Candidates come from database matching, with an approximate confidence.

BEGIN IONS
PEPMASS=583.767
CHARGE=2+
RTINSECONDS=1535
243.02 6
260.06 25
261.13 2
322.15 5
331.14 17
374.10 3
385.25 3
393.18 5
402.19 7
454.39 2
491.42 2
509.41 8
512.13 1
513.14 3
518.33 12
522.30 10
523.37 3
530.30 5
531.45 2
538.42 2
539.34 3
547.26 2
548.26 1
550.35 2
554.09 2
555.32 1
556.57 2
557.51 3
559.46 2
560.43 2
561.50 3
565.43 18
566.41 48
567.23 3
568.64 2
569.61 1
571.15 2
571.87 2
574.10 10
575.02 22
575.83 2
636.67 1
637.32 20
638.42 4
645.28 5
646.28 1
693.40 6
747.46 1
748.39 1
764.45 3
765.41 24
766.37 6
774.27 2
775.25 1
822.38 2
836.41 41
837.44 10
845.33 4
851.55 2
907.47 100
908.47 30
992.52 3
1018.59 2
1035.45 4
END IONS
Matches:
- MQAAQDEAFR 99%
Theoretical neutral mass: 1165.5186 Da
Matched intensity: 73%
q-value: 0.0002
Precursor neutral mass: 1165.519 Da
Order taken from the database: none
Fragment matches:
b2-NH3	243.02
b2	260.06
y2	322.15
b3	331.14
b4-NH3	385.25
y3	393.18
b4	402.19
y9-H2O²⁺	509.41
b5-NH3	513.14
y9²⁺	518.33
y4	522.30
y4 iso1	523.37
b5	530.30
b5 iso1	531.45
prec-H2O²⁺	575.02
y5	637.32
y5 iso1	638.42
b6	645.28
b6 iso1	646.28
y6	765.41
y6 iso1	766.37
b7	774.27
b7 iso1	775.25
y7	836.41
y7 iso1	837.44
b8	845.33
y8	907.47
y8 iso1	908.47
b9	992.52
y9	1035.45

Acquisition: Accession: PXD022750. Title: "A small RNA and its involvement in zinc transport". organism=Haloferax volcanii. The protease used was trypsin. Fragmentation by CID; spectra measured on LTQ Orbitrap Velos. Fragment tolerance: 0.5 m/z.